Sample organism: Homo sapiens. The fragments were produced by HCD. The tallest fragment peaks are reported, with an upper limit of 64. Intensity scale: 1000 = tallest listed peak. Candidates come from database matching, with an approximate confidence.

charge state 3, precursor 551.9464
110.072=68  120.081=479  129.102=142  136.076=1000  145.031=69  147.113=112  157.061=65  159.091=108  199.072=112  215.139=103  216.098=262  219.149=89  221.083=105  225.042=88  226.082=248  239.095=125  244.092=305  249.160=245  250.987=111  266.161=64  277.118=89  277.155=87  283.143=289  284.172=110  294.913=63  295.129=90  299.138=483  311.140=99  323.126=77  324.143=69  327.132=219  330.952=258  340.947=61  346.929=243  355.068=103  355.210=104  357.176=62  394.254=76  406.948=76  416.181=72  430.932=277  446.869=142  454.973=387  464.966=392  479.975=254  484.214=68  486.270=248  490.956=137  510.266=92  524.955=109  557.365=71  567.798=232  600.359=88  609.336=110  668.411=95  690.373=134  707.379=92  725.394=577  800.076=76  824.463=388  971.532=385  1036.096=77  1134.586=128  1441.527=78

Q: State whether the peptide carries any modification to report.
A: No, none to report.

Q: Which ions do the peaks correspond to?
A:
m/z 110.072: imm. H
m/z 120.081: imm. F
m/z 129.102: y1-18
m/z 136.076: imm. Y
m/z 147.113: y1
m/z 216.098: a2
m/z 226.082: b2-18
m/z 244.092: b2
m/z 249.160: internal IY-28
m/z 266.161: y2-18
m/z 277.155: internal IY
m/z 283.143: internal YF-28
m/z 284.172: y2
m/z 299.138: internal YY-28
m/z 311.140: internal YF
m/z 327.132: internal YY
m/z 355.210: y3
m/z 357.176: b3
m/z 486.270: y8^2+
m/z 567.798: y9^2+
m/z 707.379: y6-18
m/z 725.394: y6
m/z 824.463: y7
m/z 971.532: y8
m/z 1134.586: y9

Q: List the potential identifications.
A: NEIYYFVEQLAHK [99%]

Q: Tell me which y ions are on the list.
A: y1, y2, y3, y6, y7, y8 and y9.